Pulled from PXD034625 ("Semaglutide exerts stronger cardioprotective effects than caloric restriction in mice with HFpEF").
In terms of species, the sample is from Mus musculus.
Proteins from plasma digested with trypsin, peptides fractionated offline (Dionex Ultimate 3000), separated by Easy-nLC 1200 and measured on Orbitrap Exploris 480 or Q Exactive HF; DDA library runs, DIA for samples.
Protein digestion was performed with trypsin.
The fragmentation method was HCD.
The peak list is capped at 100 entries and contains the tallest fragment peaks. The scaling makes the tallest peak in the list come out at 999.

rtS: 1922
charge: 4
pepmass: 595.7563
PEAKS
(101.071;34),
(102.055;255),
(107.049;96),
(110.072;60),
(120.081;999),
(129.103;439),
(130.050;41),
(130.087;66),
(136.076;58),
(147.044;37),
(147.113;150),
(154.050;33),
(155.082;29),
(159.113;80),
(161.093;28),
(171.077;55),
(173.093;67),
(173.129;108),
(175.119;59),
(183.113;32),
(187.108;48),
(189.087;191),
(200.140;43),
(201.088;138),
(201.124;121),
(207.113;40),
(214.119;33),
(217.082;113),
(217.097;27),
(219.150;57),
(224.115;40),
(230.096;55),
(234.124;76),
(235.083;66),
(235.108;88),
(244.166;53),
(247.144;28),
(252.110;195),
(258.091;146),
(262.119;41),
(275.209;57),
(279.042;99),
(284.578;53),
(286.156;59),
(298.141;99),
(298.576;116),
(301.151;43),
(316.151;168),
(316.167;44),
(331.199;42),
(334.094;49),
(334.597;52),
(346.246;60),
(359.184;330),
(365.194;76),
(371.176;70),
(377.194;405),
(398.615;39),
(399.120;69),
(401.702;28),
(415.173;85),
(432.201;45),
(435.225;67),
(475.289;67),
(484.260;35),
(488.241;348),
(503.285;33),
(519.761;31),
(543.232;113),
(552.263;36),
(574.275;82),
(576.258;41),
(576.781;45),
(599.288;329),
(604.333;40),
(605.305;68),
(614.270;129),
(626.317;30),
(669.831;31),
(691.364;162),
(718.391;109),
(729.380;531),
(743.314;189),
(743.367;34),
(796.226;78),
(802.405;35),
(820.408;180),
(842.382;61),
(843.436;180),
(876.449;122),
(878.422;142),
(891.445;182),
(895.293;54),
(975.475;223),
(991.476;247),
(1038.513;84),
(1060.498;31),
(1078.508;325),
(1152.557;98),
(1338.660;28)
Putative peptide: NHYQAEVFSVNFAESEEAKK with an iron(III) ion in place of three protons (+52.911 Da) (unlocalised)
Confidence in the match: 90%
Lower-ranked matches: n/a
Peak labels: y1 (147.11); y2 (275.21); y3 (346.25); y4 (475.29); y5 (604.33); y6 (691.36); y7 (820.41); y8 (891.45); y9 (1038.51); y9++ (519.76); y10 (1152.56); y10++ (576.78); y11++ (626.32); y12 (1338.66); y12++ (669.83); y13++ (743.37); b2 (252.11); b3 (415.17); b4 (543.23); b5 (614.27); b6 (796.23); b6++ (398.62); b7 (895.29); y1-H2O (129.10); y1-NH3 (130.09); y7-H2O++ (401.70); b2-NH3 (235.08); a2 (224.12); internal-SVN (301.15); Imm-Q (101.07); Imm-E (102.06); Imm-H (110.07); Imm-F (120.08); Imm-Y (136.08)